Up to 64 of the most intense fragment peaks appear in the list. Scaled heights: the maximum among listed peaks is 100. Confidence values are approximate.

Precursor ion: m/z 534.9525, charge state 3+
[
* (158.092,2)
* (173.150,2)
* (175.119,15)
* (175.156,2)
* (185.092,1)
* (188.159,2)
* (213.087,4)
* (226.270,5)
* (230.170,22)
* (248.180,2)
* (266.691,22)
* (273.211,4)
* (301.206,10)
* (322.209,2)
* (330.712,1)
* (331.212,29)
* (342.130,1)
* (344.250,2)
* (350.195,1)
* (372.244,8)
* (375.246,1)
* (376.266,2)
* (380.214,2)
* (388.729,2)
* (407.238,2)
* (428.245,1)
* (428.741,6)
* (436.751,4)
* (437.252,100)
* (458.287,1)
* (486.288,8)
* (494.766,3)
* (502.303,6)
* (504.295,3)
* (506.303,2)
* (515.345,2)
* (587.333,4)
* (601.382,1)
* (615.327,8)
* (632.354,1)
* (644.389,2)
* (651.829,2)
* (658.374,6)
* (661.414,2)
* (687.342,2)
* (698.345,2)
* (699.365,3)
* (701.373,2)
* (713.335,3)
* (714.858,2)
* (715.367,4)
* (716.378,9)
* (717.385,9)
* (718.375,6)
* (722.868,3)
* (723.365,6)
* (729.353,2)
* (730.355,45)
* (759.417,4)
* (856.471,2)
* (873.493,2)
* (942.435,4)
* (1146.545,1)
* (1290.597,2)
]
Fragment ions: 175.119 [y1 +R], 266.691 [y2 2+ +K(tmt)], 661.414 [y3 +E], 331.212 [y3 2+], 388.729 [y4 2+ +D], 873.493 [y5 +P], 437.252 [y5 2+], 494.766 [y6 2+ +D], 651.829 [y9 2+ +ANE], 301.206 [b1 +(tmt)-A], 372.244 [b2 +A], 486.288 [b3 +N], 615.327 [b4 +E], 730.355 [b5 +D], 942.435 [b7 +PD], 158.092 [y1-NH3], 515.345 [y2-NH3], 644.389 [y3-NH3], 322.209 [y3-H2O 2+], 759.417 [y4-NH3], 380.214 [y4-NH3 2+], 856.471 [y5-NH3], 428.245 [y5-H2O 2+], 428.741 [y5-NH3 2+], 713.335 [b5-NH3], 273.211 [a1], 344.250 [a2], 458.287 [a3], 587.333 [a4], 185.092 [int. DP-CO], 213.087 [int. DP], 342.130 [int. EDP], 230.170 [intact tag]
Interpretation: (tmt)-AANEDPDEK(tmt)R, probability 99%
Calculated mass: 1601.8415 Da
Precursor mass error: -3.6 ppm
Matched intensity: 78%
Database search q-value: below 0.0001
Organism: Homo sapiens

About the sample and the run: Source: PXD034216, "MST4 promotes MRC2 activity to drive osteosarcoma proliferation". Sample source (organism): Homo sapiens. Experimental condition: strain: SaOS-2; material: osteosarcoma cells; tmt mix: MST4 overexpression and empty vector control, three replicates each. The enzyme used for digestion was trypsin. Instrument and fragmentation method: Orbitrap Fusion, HCD.